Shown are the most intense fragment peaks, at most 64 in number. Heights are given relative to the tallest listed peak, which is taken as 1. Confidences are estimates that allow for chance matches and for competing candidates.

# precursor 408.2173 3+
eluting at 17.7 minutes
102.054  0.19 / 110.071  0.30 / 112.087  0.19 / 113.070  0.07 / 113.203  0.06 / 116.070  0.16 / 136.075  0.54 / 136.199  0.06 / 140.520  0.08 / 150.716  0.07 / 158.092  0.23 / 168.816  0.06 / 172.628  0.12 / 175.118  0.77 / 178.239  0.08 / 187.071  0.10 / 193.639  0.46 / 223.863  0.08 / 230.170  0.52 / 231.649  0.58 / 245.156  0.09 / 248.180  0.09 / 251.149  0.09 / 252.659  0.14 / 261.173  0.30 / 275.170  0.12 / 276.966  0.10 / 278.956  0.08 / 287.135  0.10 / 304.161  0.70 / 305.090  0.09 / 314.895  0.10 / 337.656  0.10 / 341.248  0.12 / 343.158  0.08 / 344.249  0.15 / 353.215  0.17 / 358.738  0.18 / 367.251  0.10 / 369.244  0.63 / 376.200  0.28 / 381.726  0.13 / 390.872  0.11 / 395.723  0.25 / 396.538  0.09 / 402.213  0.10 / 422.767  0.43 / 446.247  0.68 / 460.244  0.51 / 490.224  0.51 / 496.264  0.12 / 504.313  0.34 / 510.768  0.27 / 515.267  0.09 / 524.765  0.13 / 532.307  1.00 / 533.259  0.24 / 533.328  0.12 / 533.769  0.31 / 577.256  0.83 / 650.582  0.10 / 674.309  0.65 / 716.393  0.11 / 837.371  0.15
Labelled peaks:
  175.118 y1 +R
  304.161 y2 +E
  490.224 y4 +GE
  577.256 y5 +S
  674.309 y6 +P
  337.656 y6(2+)
  837.371 y7 +Y
  193.639 b1(2+) +(+229.16)-R
  275.170 b2(2+) +Y
  395.723 b5(2+) +PSG
  460.244 b6(2+) +E
  524.765 b7(2+) +E
  158.092 y1-NH3
  287.135 y2-NH3
  532.307 b2-NH3
  716.393 b4-NH3
  402.213 precursor-H2O(3+)
  187.071 internal-GE
  102.054 immonium E
  112.087 immonium R-NH3
  136.075 immonium Y
  230.170 intact tag
Rank 1: (+229.16)-RYPSGEER
Estimated confidence: 99%
Also possible: -
Modified residues: a TMT 6/10/11-plex tag on the N-terminus
Formula: C49[13C]4H84N15[15N]O17
Monoisotopic mass: 1221.6305 Da
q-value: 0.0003

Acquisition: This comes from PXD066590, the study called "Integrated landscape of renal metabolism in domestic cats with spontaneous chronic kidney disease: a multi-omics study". Sample source (organism): Felis catus. Sample conditions: material: kidney cortex. Cleavage enzyme: trypsin. The spectra were recorded on Orbitrap Fusion Lumos.